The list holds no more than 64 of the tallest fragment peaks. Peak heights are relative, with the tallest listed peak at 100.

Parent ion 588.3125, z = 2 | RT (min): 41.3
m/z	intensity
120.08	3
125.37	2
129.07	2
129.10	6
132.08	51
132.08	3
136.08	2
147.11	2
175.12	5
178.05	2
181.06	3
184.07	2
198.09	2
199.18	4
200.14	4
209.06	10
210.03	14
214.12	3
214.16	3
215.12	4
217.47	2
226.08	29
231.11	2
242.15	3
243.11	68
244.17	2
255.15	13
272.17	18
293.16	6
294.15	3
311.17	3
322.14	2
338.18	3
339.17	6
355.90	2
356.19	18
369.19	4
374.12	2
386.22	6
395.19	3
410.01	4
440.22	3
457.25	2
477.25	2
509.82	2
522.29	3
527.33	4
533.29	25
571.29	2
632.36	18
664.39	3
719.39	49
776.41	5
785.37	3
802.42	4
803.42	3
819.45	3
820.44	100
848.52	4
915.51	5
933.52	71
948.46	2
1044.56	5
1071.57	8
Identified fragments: 175.12 y1 +R, 272.17 y2 +P, 386.22 y3 +N, 533.29 y4 +F, 632.36 y5 +V, 719.39 y6 +S, 820.44 y7 +T, 933.52 y8 +L, 243.11 b2 +NQ, 356.19 b3 +L, 255.15 y2-17, 369.19 y3-17, 802.42 y7-18, 803.42 y7-17, 915.51 y8-18, 1044.56 y9-17, 522.29 y9-18^2+, 226.08 b2-17, 338.18 b3-18, 339.17 b3-17, 440.22 b4-17, 215.12 a2, 214.16 internal-QL-28, 242.15 internal-QL, 120.08 imm(F)
Top hit: NQLTSVFNPR (prob. 0.99)
Modifications: none
Molecular formula: C51H82N16O16
Bond coverage: 8 of 9
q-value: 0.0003
Precursor neutral mass: 1174.610 Da
Cleavage: one end was not made by the enzyme
Residues the ladder does not order: N1-Q2

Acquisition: Protein cleavage by trypsin. These are HCD spectra acquired on Orbitrap Exploris 480.